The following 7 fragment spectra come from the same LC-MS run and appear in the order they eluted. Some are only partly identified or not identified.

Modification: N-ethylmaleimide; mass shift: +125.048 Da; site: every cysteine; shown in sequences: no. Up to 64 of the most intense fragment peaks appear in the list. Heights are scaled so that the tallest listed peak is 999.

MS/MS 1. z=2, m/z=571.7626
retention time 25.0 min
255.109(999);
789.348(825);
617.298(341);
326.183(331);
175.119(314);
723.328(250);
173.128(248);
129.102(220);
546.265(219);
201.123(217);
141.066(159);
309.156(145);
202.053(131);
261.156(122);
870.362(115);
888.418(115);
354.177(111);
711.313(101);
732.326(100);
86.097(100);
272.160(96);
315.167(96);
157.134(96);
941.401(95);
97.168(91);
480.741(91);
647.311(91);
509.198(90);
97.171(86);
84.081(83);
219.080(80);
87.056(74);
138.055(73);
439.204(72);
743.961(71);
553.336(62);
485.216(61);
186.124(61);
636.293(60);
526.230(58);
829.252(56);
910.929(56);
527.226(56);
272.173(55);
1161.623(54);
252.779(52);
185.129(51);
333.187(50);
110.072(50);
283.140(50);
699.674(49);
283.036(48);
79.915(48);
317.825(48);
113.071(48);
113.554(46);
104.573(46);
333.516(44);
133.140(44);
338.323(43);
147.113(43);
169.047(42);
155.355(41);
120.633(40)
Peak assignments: 175.119 y1, 546.265 y6, 617.298 y7, 309.156 y7^2, 732.326 y8, 789.348 y9, 888.418 y10, 141.066 b2, 255.109 b3, 354.177 b4, 526.230 b6, 711.313 b9, 509.198 b6-NH3, 113.071 a2, 326.183 a4, 87.056 immonium N
Possible peptides:
1) (+26.02)-GGNVGDAGGAADR | 0.90

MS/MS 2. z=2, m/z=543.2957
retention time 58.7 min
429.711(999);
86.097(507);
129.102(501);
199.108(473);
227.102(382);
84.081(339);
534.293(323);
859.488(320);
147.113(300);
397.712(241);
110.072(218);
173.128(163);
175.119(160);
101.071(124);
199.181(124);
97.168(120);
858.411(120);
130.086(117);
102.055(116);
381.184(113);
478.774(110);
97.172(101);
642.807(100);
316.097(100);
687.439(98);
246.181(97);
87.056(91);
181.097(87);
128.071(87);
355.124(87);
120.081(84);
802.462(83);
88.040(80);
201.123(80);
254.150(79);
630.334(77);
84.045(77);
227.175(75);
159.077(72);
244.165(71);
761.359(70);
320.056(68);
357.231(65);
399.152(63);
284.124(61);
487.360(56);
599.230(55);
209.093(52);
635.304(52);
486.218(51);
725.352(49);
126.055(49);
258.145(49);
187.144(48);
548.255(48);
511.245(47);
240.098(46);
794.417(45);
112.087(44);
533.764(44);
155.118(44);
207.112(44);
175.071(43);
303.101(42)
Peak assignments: 147.113 y1, 246.181 y2, 487.360 y4, 687.439 y6, 802.462 y7, 859.488 y8, 227.102 b2, 284.124 b3, 399.152 b4, 599.230 b6, 129.102 y1-H2O, 130.086 y1-NH3, 209.093 b2-H2O, 128.071 a1, 199.108 a2, 534.293 p-H2O^2, 84.045 immonium E-H2O, 84.081 immonium K-NH3, 86.097 immonium L/I, 88.040 immonium D, 102.055 immonium E
Possible peptides:
1) (+26.02)-EAGDAELKVK | 0.55

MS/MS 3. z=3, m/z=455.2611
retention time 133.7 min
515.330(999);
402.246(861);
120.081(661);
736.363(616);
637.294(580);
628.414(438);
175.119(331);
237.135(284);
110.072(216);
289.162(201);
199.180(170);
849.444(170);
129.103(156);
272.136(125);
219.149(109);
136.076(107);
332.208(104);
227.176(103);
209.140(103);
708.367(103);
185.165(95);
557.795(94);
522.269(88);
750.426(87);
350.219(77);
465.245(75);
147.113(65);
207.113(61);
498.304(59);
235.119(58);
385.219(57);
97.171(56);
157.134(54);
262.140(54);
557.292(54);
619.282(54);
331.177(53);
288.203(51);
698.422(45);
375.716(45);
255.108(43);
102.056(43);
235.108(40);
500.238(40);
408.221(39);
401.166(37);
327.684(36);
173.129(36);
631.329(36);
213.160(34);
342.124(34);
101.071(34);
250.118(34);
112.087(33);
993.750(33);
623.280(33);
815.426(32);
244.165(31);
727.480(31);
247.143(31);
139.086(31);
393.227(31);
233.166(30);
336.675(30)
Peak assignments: 175.119 y1, 289.162 y2, 402.246 y3, 515.330 y4, 628.414 y5, 727.480 y6, 237.135 b2, 350.219 b3, 465.245 b4, 522.269 b5, 637.294 b6, 736.363 b7, 849.444 b8, 272.136 y2-NH3, 385.219 y3-NH3, 498.304 y4-NH3, 332.208 b3-H2O, 619.282 b6-H2O, 209.140 a2, 708.367 a7, 185.165 internal VL-CO, 199.180 internal LL-CO, 213.160 internal VL, 227.176 internal LL, 401.166 internal LN(+0.98)GD, 110.072 immonium H, 112.087 immonium R-NH3
Possible peptides:
1) HVLN(+0.98)GDVLLLNR | 0.99

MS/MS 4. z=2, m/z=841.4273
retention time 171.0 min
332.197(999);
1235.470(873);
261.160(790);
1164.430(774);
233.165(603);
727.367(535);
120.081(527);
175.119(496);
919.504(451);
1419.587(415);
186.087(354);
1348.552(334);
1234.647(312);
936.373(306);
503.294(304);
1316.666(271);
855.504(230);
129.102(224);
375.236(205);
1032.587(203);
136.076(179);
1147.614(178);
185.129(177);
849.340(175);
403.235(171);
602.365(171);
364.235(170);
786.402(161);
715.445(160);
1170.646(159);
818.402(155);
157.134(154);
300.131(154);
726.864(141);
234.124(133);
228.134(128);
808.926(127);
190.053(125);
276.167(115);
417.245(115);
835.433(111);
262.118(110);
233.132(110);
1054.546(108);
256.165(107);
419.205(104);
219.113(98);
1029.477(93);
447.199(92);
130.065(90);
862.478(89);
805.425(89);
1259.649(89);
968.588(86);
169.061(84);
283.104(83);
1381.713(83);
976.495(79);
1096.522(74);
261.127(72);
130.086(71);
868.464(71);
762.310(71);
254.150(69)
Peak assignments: 175.119 y1, 375.236 y3, 503.294 y4, 602.365 y5, 715.445 y6, 862.478 y7, 919.504 y8, 1032.587 y9, 1147.614 y10, 1234.647 y11, 1381.713 y12, 186.087 b2, 300.131 b3, 447.199 b4, 855.504 y8-CH4SO, 968.588 y9-CH4SO, 1170.646 y11-CH4SO, 169.061 b2-NH3, 283.104 b3-NH3, 419.205 a4, 808.926 p-CH4SO^2, 120.081 immonium F
Possible peptides:
1) GQNFSDLGM(+15.99)LVQTVR with an M+1 precursor | 0.99

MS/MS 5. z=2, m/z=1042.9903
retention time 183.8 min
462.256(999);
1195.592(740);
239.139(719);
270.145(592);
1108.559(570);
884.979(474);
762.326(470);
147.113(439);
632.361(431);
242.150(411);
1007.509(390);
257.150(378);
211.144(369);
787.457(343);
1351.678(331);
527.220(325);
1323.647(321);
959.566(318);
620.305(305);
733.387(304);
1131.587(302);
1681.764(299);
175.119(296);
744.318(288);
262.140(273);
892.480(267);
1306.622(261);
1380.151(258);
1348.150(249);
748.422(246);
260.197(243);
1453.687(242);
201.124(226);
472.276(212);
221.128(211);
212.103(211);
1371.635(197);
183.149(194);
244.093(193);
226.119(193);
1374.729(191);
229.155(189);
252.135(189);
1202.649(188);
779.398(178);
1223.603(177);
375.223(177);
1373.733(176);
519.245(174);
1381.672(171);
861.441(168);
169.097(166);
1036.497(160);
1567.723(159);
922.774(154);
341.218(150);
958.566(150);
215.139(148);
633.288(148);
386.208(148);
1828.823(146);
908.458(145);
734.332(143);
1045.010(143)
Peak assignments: 147.113 y1, 262.140 y2, 375.223 y3, 462.256 y4, 632.361 y6, 779.398 y7, 892.480 y8, 1007.509 y9, 1108.559 y10, 1195.592 y11, 1323.647 y12, 1681.764 y15, 1828.823 y16, 257.150 b2, 519.245 b4, 633.288 b5, 762.326 b6, 1131.587 y11-CH4SO, 1306.622 y12-NH3, 239.139 b2-H2O, 386.208 b3-H2O, 744.318 b6-H2O, 229.155 a2, 734.332 a6, 201.124 internal LS, 244.093 internal NE
Possible peptides:
1) (+42.01)-LTFDNEQSTDLM(+15.99)GLSLDK | 0.90

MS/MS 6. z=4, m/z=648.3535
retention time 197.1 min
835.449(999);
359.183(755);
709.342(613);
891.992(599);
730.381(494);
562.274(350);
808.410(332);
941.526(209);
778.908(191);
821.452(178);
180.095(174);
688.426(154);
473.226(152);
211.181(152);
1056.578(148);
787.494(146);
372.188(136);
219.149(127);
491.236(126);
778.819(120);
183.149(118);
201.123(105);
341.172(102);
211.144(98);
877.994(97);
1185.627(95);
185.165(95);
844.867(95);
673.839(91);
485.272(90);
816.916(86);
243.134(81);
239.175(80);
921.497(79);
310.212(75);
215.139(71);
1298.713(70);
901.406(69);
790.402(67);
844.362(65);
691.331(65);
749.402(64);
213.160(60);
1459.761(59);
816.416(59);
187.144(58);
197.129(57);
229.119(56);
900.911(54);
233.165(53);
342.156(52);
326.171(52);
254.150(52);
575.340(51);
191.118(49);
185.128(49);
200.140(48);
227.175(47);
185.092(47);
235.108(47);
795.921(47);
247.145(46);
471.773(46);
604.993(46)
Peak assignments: 491.236 y3, 562.274 y4, 709.342 y5, 808.410 y6, 921.497 y7, 372.188 b4, 485.272 b5, 673.839 b12^2, 1459.761 b13, 730.381 b13^2, 778.908 b14^2, 835.449 b15^2, 891.992 b16^2, 941.526 b17^2, 359.183 y2-H2O, 473.226 y3-H2O, 183.149 internal LP-CO, 185.128 internal AI, 185.165 internal IV-CO, 211.144 internal LP, 213.160 internal IV, 215.139 internal EL-CO, 219.149 internal VF-CO, 227.175 internal LI, 243.134 internal EL, 247.145 internal VF
Possible peptides:
1) TAQAIKDFGREELPLIVFANW(+15.99)R | 0.35

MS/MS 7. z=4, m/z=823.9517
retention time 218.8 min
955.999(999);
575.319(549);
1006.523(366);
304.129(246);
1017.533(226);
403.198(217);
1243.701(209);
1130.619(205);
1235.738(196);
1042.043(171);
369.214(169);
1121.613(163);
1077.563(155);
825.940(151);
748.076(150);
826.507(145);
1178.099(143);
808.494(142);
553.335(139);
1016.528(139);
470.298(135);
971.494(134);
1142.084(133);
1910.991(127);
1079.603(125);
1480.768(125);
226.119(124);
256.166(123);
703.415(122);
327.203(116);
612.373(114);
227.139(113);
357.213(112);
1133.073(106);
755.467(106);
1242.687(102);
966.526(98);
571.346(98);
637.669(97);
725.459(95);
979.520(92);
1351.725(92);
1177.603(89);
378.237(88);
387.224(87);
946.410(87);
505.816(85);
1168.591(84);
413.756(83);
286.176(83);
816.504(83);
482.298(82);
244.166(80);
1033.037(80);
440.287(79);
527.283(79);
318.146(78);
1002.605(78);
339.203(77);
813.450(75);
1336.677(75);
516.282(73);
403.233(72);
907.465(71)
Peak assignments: 575.319 y4, 703.415 y5, 816.504 y6, 1002.605 y8, 1351.725 y11, 1480.768 y12, 825.940 y14^2, 907.465 y15^2, 1910.991 y16, 955.999 y16^2, 637.669 y16^3, 1006.523 y17^2, 1042.043 y18^2, 1077.563 y19^2, 1142.084 y20^2, 1177.603 y21^2, 387.224 b4, 571.346 b6, 755.467 b8, 826.507 b9, 1033.037 y18-H2O^2, 1133.073 y20-H2O^2, 1168.591 y21-H2O^2, 369.214 b4-H2O, 482.298 b5-H2O, 553.335 b6-H2O, 808.494 b9-H2O, 256.166 internal ALA, 286.176 internal ITA, 318.146 internal PYG, 327.203 internal AIAA, 357.213 internal TALA, 1178.099 y21^2 iso1
Possible peptides:
1) TITALAIAALAEAATPYGIESFDSVLKPLW(+31.99)K | 0.85

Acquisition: This one is from Drosophila melanogaster. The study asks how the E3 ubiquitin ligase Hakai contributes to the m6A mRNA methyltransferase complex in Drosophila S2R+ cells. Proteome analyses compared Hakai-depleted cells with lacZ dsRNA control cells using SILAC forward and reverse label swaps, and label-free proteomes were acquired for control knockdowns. Sample conditions: strain: S2R+; material: cells; genotype: control knockdown (lacZ dsRNA). The protease here was trypsin. Data were collected with HCD fragmentation on Q Exactive Plus.